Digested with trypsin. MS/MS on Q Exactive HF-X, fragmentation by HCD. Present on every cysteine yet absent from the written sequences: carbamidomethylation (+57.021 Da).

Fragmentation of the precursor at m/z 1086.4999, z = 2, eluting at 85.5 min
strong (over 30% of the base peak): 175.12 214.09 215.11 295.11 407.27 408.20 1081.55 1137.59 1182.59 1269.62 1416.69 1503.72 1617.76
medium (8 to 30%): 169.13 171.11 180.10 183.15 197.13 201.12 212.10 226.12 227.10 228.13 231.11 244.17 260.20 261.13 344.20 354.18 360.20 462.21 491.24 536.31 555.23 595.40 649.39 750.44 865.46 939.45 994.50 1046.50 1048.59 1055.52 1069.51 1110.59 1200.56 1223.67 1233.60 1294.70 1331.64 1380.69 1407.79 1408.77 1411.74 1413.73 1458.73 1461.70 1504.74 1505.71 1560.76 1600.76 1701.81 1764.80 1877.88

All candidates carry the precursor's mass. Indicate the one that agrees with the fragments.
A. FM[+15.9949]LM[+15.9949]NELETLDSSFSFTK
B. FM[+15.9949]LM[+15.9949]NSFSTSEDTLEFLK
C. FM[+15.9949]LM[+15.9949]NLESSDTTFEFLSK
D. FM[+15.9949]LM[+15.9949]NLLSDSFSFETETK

Candidate B.

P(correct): 0.99
Interpreted peaks:
* 295.11 = b2
* 1269.62 = y11
* 1416.69 = y12
* 1617.76 = y14
* 408.20 = b3
* 1081.55 = y9
* 407.27 = y3
* 1503.72 = y13
* 1182.59 = y10
* 555.23 = b4
* 536.31 = y4
* 261.13 = int M[+15.9949]L
* 994.50 = y8
* 750.44 = y6
* 939.45 = y16^2
* 865.46 = y7
* 231.11 = b2-CH4SO
* 260.20 = y2
* 1764.80 = y15
* 1600.76 = y14-NH3
* 462.21 = int LM[+15.9949]NS
* 649.39 = y5
* 344.20 = b3-CH4SO
* 1877.88 = y16